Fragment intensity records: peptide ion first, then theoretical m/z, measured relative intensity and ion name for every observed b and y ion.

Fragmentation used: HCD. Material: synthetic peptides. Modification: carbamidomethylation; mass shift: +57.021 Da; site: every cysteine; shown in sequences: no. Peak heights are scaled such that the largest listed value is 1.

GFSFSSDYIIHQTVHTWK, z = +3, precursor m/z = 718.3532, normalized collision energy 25
147.113 (0.014) = y1
205.097 (0.250) = b2
292.129 (0.167) = b3
434.240 (0.042) = y3
518.770 (0.028) = y8(2+)
571.299 (0.028) = y4
631.854 (0.042) = y10(2+)
713.385 (0.083) = y11(2+)
770.899 (0.069) = y12(2+)
771.415 (0.097) = y6
814.415 (0.292) = y13(2+)
857.931 (0.833) = y14(2+)
899.473 (0.056) = y7
931.465 (0.431) = y15(2+)
974.981 (1.000) = y16(2+)
1036.532 (0.069) = y8
1149.616 (0.014) = y9

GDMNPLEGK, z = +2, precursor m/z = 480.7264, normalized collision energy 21
147.113 (0.020) = y1
173.056 (0.100) = b2
204.134 (0.180) = y2
272.160 (0.010) = y5(2+)
304.096 (0.090) = b3
329.182 (0.010) = y6(2+)
333.177 (0.110) = y3
394.702 (0.280) = y7(2+)
418.139 (0.170) = b4
446.261 (0.030) = y4
452.216 (0.030) = y8(2+)
543.314 (1.000) = y5
628.276 (0.030) = b6
657.357 (0.450) = y6
757.319 (0.060) = b7
788.397 (0.230) = y7

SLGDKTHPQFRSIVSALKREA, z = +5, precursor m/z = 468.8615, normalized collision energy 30
201.123 (0.212) = b2
252.150 (0.038) = y4(2+)
308.692 (0.096) = y5(2+)
344.211 (0.077) = y6(2+)
375.199 (0.115) = y3
387.727 (0.115) = y7(2+)
423.223 (0.038) = b11(3+)
437.261 (0.038) = y8(2+)
502.291 (0.019) = y13(3+)
503.294 (0.423) = y4
522.951 (0.058) = b14(3+)
534.642 (1.000) = y14(3+)
551.962 (0.038) = b15(3+)
580.329 (0.442) = y15(3+)
614.011 (0.365) = y16(3+)
616.378 (0.231) = y5
634.331 (0.115) = b11(2+)
656.709 (0.096) = y17(3+)
687.415 (0.115) = y6
688.904 (0.038) = y12(2+)
695.052 (0.058) = y18(3+)
714.059 (0.077) = y19(3+)
752.933 (0.096) = y13(2+)
774.447 (0.212) = y7
801.460 (0.615) = y14(2+)
869.989 (0.038) = y15(2+)
873.515 (0.038) = y8

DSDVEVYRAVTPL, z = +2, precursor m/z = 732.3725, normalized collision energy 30
203.066 (0.020) = b2
229.155 (1.000) = y2
318.093 (0.230) = b3
330.202 (0.240) = y3
417.162 (0.060) = b4
482.722 (0.020) = b8(2+)
546.204 (0.040) = b5
656.409 (0.040) = y6
819.472 (0.150) = y7
918.541 (0.120) = y8
964.437 (0.040) = b8
1035.474 (0.050) = b9
1047.583 (0.210) = y9
1134.543 (0.200) = b10
1146.652 (0.030) = y10
1235.590 (0.410) = b11

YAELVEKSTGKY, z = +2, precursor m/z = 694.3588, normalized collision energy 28
182.081 (0.080) = y1
235.108 (0.830) = b2
310.176 (0.100) = y2
364.150 (1.000) = b3
367.198 (0.120) = y3
456.245 (0.030) = y8(2+)
468.245 (0.080) = y4
477.234 (0.460) = b4
512.787 (0.150) = y9(2+)
555.277 (0.220) = y5
576.303 (0.200) = b5
577.309 (0.600) = y10(2+)
603.822 (0.260) = b11(2+)
612.827 (0.720) = y11(2+)
683.372 (0.330) = y6
705.345 (0.100) = b6
812.415 (0.790) = y7
833.440 (0.030) = b7
911.483 (0.860) = y8
920.472 (0.070) = b8
1021.520 (0.080) = b9
1024.567 (0.500) = y9
1078.542 (0.110) = b10
1153.610 (0.440) = y10
1206.636 (0.040) = b11
1224.647 (0.110) = y11

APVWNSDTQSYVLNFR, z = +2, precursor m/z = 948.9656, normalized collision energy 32
169.097 (1.000) = b2
175.119 (0.309) = y1
268.166 (0.649) = b3
322.187 (0.266) = y2
436.230 (0.489) = y3
454.245 (0.287) = b4
549.314 (0.670) = y4
568.288 (0.181) = b5
648.383 (0.362) = y5
655.320 (0.053) = b6
770.347 (0.096) = b7
811.446 (0.330) = y6
815.386 (0.053) = y13(2+)
898.478 (0.542) = y7
913.447 (0.117) = y15(2+)
999.453 (0.043) = b9
1026.537 (0.277) = y8
1127.584 (0.585) = y9
1242.611 (0.489) = y10
1329.643 (0.787) = y11
1443.686 (1.000) = y12
1629.766 (0.575) = y13
1728.834 (0.192) = y14

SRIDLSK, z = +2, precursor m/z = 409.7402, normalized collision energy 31
147.113 (0.300) = y1
234.145 (0.240) = y2
236.629 (0.020) = b4(2+)
244.140 (0.050) = b2
336.687 (0.010) = b6(2+)
347.229 (0.140) = y3
357.224 (0.020) = b3
462.256 (0.020) = y4
472.251 (1.000) = b4
575.340 (0.030) = y5
585.336 (0.350) = b5
672.367 (0.270) = b6

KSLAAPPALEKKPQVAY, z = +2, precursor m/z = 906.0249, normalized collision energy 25
216.134 (0.050) = b2
329.218 (0.030) = b3
400.255 (0.130) = b4
471.293 (1.000) = b5
568.345 (0.090) = b6
577.298 (0.230) = y5
670.882 (0.430) = y12(2+)
705.393 (0.090) = y6
706.401 (0.040) = y13(2+)
730.435 (0.120) = b14(2+)
779.969 (0.470) = b15(2+)
798.461 (0.050) = y15(2+)
815.488 (0.350) = b16(2+)
833.488 (0.070) = y7
841.977 (0.130) = y16(2+)
849.519 (0.080) = b9
978.562 (0.080) = b10
1075.615 (0.040) = y9
1106.657 (0.040) = b11
1234.752 (0.120) = b12
1243.704 (0.100) = y11
1340.757 (0.730) = y12

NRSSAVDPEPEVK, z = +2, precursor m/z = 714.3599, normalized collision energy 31
147.113 (0.070) = y1
246.181 (0.170) = y2
271.151 (0.020) = b2
414.204 (0.010) = b8(2+)
472.277 (0.420) = y4
478.725 (0.010) = b9(2+)
516.253 (0.010) = b5
527.252 (0.010) = b10(2+)
591.773 (0.030) = b11(2+)
615.321 (0.070) = b6
698.372 (0.530) = y6
730.348 (1.000) = b7
813.399 (0.020) = y7
827.401 (0.010) = b8
956.443 (0.360) = b9
1157.568 (0.020) = y11
1182.539 (0.140) = b11
1281.607 (0.050) = b12

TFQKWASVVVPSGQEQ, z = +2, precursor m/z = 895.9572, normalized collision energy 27
147.076 (0.030) = y1
276.119 (0.030) = y2
377.182 (0.020) = b3
461.199 (0.020) = y4
505.277 (0.020) = b4
548.231 (0.020) = y5
645.284 (1.000) = y6
691.356 (0.040) = b5
744.352 (0.200) = y7
762.393 (0.070) = b6
843.421 (0.030) = y8
849.425 (0.020) = b7
948.494 (0.080) = b8
1047.562 (0.120) = b9
1146.631 (0.250) = b10
1515.795 (0.010) = b14

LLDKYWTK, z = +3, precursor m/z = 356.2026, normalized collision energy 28
147.113 (0.410) = y1
227.175 (0.090) = b2
248.160 (0.510) = y2
342.202 (0.020) = b3
363.203 (0.330) = y5(2+)
420.716 (0.660) = y6(2+)
434.240 (0.440) = y3
477.258 (0.670) = y7(2+)
597.303 (1.000) = y4
633.361 (0.010) = b5
725.398 (0.460) = y5
840.425 (0.700) = y6

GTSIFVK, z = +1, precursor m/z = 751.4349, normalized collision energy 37
147.113 (0.390) = y1
159.076 (0.050) = b2
246.108 (0.200) = b3
246.181 (0.520) = y2
359.193 (0.470) = b4
393.250 (1.000) = y3
506.261 (0.280) = b5
506.334 (0.190) = y4
593.366 (0.140) = y5
605.329 (0.060) = b6